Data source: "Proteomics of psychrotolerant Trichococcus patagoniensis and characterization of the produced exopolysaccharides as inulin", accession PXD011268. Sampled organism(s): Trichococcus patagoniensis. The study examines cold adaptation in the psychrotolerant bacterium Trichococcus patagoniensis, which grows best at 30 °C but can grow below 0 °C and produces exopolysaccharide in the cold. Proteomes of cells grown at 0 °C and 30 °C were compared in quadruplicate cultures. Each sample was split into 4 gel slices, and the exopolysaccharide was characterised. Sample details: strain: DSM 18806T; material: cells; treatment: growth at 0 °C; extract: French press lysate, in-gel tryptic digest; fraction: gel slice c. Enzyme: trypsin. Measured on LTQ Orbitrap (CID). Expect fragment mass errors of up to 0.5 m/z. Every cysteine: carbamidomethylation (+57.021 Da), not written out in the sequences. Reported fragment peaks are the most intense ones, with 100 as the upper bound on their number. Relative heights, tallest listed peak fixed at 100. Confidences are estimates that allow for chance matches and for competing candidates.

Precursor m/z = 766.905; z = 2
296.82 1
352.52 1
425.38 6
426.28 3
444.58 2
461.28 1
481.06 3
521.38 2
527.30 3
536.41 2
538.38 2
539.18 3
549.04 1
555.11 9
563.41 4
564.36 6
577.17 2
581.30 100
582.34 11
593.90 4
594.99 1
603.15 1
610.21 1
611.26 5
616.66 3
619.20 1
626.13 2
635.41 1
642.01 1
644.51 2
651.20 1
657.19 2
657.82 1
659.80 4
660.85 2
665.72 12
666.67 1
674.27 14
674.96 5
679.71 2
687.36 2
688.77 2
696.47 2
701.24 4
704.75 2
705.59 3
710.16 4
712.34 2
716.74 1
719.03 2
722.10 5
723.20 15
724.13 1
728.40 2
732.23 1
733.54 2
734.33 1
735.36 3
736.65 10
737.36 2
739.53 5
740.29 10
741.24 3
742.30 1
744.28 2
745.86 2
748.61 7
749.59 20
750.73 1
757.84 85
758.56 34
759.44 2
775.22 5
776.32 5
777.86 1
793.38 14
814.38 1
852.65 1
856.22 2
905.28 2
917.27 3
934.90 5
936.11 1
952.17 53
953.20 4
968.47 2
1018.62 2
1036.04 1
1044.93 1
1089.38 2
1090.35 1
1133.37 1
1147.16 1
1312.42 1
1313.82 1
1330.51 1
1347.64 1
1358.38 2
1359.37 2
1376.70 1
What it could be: {"NAPSQLEPDHRIR": "near certain, 99%"}
Elemental formula: C64H105N23O21; Monoisotopic mass: 1531.7855 Da; Backbone bonds with an ion: 5 of 12; Protein match: DEAD-box ATP-dependent RNA helicase CshB (cshB, A0A2T5ILC8); Location: 387-399; Taxon: Trichococcus patagoniensis; Observed mass: 1531.795 Da; Order taken from the database: N1-A2, P3-L6, P8-D9, R11-R13
Ion assignments: 581.30 [y4]; 793.38 [y6]; 674.27 [y11²⁺]; 611.26 [b6]; 740.29 [b7]; 1089.38 [b10]; 564.36 [y4-NH3]; 776.32 [y6-NH3]; 481.06 [b5-NH3]; 723.20 [b7-NH3]; 712.34 [a7]; 665.72 [y11-H2O²⁺ or y11-NH3²⁺]; 757.84 [parent-H2O²⁺]; 582.34 [y4 M+1]; 724.13 [b7-NH3 M+1]; 741.24 [b7 M+1]; 1090.35 [b10 M+1]